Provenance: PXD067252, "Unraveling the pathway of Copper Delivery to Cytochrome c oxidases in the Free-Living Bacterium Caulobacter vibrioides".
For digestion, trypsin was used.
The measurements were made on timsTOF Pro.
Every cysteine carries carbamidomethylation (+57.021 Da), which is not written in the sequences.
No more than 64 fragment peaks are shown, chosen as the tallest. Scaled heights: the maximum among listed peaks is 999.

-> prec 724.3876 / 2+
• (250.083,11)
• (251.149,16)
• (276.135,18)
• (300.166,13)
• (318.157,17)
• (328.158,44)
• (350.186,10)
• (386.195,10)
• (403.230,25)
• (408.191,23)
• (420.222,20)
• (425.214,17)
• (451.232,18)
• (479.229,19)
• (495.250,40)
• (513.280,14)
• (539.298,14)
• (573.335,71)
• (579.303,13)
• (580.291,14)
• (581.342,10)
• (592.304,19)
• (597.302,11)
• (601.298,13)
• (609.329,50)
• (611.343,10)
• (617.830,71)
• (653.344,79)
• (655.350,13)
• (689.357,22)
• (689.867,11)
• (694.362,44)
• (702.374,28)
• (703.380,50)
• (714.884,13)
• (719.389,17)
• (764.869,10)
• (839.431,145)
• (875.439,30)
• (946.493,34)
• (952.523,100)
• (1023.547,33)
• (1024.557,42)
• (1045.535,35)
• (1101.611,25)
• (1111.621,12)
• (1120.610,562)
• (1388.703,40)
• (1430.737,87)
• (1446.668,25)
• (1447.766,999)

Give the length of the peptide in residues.
The peptide has 14 residues.

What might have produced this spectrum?
AAANPALHEAVIDR, probability 99%

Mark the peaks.
403.230 y3, 573.335 y5, 702.374 y6, 839.431 y7, 420.222 y7(2+), 952.523 y8, 1023.547 y9, 1120.610 y10, 617.830 y11(2+), 653.344 y12(2+), 328.158 b4, 425.214 b5, 609.329 b7, 875.439 b9, 946.493 b10, 1045.535 b11, 408.191 b5-17, 479.229 b6-17, 592.304 b7-17, 300.166 a4, 581.342 a7, 1447.766 precursor, 251.149 int LH, 451.232 int ALHE, 1024.557 y9 13C

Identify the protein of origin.
DUF2336 domain-containing protein (CCNA_02720, A0A0H3CBC6), residues 166 to 179.